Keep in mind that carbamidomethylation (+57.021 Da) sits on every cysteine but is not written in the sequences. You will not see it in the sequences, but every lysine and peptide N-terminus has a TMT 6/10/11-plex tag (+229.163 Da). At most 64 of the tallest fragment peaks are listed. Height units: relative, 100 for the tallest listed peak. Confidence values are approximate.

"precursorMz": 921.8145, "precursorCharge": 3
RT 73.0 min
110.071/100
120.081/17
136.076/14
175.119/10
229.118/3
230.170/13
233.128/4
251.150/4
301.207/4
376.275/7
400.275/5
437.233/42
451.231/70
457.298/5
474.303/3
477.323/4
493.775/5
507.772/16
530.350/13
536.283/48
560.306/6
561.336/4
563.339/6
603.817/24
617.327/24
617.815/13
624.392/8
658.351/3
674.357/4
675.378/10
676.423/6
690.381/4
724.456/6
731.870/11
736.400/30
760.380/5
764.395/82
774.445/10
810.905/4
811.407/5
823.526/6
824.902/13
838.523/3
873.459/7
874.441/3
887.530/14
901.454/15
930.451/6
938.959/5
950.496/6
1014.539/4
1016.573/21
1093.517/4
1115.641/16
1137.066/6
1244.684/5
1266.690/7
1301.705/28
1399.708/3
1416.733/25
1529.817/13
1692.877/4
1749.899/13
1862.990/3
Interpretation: AVCGFHLGYLDGEVELVNSVVTR
Confidence in the match: 0.99
Mods: only the fixed ones | Molecular formula: C120[13C]4H196N31[15N]O37S | Theoretical neutral mass: 2762.4264 Da | Precursor mass error: -1.7 ppm | Share of listed intensity explained: 80% | Bonds covered: 20 of 22 | Order not shown by the fragments: V20-T22
Annotation: 110.071: immonium H | 120.081: immonium F | 136.076: immonium Y | 175.119: y1 | 229.118: LD internal | 230.170: whole tag | 251.150: HL internal | 301.207: b1 | 400.275: b2 | 451.231: b6^2+ | 474.303: y4 | 507.772: b7^2+ | 536.283: b8^2+ | 560.306: b3 | 561.336: y5 | 617.327: b4 | 617.815: b9^2+ | 658.351: y6-NH3 | 674.357: b10^2+ | 675.378: y6 | 731.870: b11^2+ | 736.400: a5 | 760.380: b12^2+ | 764.395: b5 | 774.445: y7 | 824.902: b13^2+ | 873.459: a6 | 874.441: b14^2+ | 887.530: y8 | 901.454: b6 | 938.959: b15^2+ | 1014.539: b7 | 1016.573: y9 | 1115.641: y10 | 1137.066: b19-NH3^2+ | 1244.684: y11 | 1301.705: y12 | 1399.708: y13-NH3 | 1416.733: y13 | 1529.817: y14 | 1692.877: y15 | 1749.899: y16 | 1862.990: y17

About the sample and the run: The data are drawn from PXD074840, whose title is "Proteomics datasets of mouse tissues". The sample was taken from Mus musculus. Recorded for this sample: strain: C57BL/6N; sex: male and female mixed in TMT set. The peptides result from digestion with trypsin. Acquired on Orbitrap Exploris 240 with HCD.